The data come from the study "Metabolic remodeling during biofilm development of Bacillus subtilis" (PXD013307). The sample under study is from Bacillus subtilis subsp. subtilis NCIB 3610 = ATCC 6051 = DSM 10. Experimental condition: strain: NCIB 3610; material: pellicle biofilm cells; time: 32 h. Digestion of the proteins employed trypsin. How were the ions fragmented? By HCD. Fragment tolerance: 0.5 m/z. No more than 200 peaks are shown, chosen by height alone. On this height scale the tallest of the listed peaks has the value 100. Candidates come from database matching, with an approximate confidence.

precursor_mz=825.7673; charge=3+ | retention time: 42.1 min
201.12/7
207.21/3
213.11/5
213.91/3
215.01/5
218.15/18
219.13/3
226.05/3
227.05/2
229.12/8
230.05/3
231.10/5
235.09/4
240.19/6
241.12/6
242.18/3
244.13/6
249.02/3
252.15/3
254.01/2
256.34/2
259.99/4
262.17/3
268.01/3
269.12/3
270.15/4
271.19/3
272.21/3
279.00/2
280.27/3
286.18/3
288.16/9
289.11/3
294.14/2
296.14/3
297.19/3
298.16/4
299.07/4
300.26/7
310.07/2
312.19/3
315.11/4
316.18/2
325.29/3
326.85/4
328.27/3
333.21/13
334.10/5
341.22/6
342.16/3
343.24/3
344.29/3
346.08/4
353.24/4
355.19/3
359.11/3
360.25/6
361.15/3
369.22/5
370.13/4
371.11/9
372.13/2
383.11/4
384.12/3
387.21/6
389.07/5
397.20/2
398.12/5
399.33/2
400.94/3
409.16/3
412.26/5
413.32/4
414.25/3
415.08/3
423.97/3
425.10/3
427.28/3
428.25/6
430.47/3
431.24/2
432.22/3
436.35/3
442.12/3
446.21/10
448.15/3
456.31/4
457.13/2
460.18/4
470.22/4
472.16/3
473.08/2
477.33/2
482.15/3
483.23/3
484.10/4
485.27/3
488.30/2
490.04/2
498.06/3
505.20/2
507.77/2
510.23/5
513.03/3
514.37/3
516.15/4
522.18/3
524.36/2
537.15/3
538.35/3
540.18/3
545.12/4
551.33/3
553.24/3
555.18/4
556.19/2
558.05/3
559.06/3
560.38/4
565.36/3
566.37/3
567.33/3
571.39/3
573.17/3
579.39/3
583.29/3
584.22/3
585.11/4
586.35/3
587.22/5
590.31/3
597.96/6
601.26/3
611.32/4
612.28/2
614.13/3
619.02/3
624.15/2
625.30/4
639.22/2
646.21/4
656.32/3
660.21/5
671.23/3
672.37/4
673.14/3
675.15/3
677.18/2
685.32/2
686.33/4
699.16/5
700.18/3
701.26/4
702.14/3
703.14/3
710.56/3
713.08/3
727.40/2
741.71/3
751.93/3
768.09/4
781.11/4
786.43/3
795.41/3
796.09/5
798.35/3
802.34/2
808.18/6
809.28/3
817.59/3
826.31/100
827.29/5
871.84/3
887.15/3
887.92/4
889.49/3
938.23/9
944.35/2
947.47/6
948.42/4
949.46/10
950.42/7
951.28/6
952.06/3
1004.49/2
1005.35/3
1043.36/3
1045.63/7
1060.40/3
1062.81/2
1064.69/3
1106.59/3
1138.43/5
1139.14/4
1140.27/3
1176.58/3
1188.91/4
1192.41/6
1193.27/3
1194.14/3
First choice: VTGETITAIGKLDATDNETVIDAK (prob. 0.99)
PTMs: none
Chemical formula: C105H179N27O41
Species: Bacillus subtilis
Annotation:
* 218.15 = y(2)
* 333.21 = y(3)
* 446.21 = y(4)
* 938.23 = y(18)++
* 201.12 = b(2)
* 387.21 = b(4)
* 369.22 = b(4)-H2O
* 1176.58 = y(11)
* 795.41 = y(15)++
* 601.26 = b(6)
* 889.49 = y(8)
* 1004.49 = y(9)
* 488.30 = b(5)